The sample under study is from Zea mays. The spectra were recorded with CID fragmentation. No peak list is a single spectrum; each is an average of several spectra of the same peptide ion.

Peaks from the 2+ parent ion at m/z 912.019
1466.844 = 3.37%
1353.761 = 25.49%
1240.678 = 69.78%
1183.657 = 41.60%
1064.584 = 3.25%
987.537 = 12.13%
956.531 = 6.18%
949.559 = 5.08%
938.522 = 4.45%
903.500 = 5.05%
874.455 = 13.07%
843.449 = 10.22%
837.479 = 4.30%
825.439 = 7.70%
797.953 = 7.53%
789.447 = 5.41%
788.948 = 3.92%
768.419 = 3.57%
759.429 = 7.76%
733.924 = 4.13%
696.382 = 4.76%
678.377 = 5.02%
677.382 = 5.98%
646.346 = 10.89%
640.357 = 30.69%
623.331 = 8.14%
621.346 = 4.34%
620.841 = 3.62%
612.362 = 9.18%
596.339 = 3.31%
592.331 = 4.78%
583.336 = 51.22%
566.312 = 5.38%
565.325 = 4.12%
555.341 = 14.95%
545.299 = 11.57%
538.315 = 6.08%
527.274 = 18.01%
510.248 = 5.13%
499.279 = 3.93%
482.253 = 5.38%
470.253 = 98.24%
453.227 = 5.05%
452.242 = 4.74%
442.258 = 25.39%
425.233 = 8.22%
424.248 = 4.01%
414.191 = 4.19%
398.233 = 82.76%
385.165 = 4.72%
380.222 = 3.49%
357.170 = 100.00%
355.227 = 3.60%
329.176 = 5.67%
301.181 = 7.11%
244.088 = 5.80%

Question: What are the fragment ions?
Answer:
  244.088 int(DQ)
  301.181 y3
  329.176 a3
  355.227 int(QII)
  357.170 b3
  380.222 y4-H2O
  398.233 y4
  425.233 int(PVLD)
  442.258 a4
  452.242 b4-H2O
  453.227 b4-NH3
  470.253 b4
  538.315 int(PVLDI)
  545.299 y5
  555.341 a5
  565.325 b5-H2O
  566.312 b5-NH3
  583.336 b5
  592.331 y11++
  612.362 a6
  620.841 y12++
  621.346 y12++ iso1
  623.331 b6-NH3
  640.357 b6
  646.346 y6
  677.382 y13++
  733.924 y14++
  759.429 y7
  788.948 y15-H2O++
  789.447 y15-H2O++ iso1
  797.953 y15++
  874.455 y8
  903.500 prec-NH3++
  949.559 b9
  987.537 y9
  1064.584 b10
  1183.657 y11
  1240.678 y12
  1353.761 y13
  1466.844 y14

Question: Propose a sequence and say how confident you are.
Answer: IDQIIGPVLDITFPPGK (prob. 99%)

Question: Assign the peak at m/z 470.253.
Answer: What appears at m/z 470.253 is b4, namely the first 4 residues (IDQI), charge 1+.